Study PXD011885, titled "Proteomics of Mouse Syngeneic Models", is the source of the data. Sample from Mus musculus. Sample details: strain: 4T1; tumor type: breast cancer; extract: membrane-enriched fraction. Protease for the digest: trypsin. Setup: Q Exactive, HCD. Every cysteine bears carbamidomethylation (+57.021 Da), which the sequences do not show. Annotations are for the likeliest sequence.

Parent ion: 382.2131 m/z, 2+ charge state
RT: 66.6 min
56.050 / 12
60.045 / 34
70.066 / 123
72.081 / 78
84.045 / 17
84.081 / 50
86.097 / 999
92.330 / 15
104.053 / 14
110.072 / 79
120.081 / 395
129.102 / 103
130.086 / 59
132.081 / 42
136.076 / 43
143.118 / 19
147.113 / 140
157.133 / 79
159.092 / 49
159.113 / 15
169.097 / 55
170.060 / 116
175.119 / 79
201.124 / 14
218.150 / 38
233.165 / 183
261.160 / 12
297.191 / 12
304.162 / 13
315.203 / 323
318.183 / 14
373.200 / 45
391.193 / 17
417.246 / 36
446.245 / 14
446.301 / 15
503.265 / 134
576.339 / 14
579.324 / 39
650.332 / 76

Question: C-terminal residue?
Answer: K, lysine.

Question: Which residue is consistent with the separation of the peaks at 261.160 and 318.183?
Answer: Delta = 57.023; match: glycine (G) (residue mass 57.021).

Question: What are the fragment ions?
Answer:
147.113 y_1 +K
218.150 y_2 +A
315.203 y_3 +P
446.245 y_4 +M
503.265 y_5 +G
650.332 y_6 +F
261.160 b_2 +LF
318.183 b_3 +G
129.102 y_1-H2O
130.086 y_1-NH3
201.124 y_2-NH3
297.191 y_3-H2O
233.165 a_2
169.097 int. PA
70.066 Imm-P
84.081 Imm-K-NH3
86.097 Imm-L/I
104.053 Imm-M
120.081 Imm-F

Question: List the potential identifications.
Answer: LFGMPAK - confident, 99%

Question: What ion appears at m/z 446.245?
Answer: That's y_4 at m/z 446.245, in other words the last 4 residues (MPAK), charge 1+.

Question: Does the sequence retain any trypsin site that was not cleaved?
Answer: No site was missed.

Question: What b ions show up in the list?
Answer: b2 and b3.